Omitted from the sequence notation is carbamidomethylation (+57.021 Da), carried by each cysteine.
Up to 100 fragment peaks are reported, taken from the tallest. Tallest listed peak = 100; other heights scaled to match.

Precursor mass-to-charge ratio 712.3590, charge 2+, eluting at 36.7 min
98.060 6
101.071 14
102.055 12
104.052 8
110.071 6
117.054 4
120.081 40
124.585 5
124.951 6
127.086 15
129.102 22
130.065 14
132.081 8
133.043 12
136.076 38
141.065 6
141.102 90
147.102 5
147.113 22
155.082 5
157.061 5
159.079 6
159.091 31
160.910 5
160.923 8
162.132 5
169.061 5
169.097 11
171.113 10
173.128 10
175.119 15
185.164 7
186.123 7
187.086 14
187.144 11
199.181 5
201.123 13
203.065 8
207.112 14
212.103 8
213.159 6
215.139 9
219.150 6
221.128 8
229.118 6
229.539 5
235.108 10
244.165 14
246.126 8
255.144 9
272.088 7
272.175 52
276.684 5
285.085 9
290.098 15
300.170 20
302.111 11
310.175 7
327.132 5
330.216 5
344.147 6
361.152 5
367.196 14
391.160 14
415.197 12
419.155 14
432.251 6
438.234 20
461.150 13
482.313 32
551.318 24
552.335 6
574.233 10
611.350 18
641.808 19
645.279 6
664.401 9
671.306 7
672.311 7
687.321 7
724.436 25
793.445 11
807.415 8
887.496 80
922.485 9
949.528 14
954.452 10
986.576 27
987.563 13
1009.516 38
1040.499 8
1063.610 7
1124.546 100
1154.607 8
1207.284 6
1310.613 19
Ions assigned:
y1	147.113
y2	310.175
y3	367.196
y4	438.234
y5	551.318
y6	664.401
y7	793.445
y8	922.485
y9	1009.516
y10	1124.546
y11	1310.613
b2	300.170
b3	415.197
y1-H2O	129.102
a2	272.175
internal DSEE	461.150
E immonium	102.055
Y immonium	136.076
W immonium	159.091
Proposed peptide: IWDSEEILAGYK
Reliability: 99%
Chemical formula: C66H98N14O21; Monoisotopic mass: 1422.7031 Da; Error: +0.2 ppm; Share of listed intensity explained: 34%; Bonds covered: 11 of 11; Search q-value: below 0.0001; Neutral mass: 1422.703 Da

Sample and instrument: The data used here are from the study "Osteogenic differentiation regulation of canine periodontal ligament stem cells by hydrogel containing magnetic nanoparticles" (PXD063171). The biological source of the sample is Canis lupus lupus. The sample: material: periodontal ligament stem cells. The peptides come from proteins digested with trypsin. What were the spectra measured on? Q Exactive.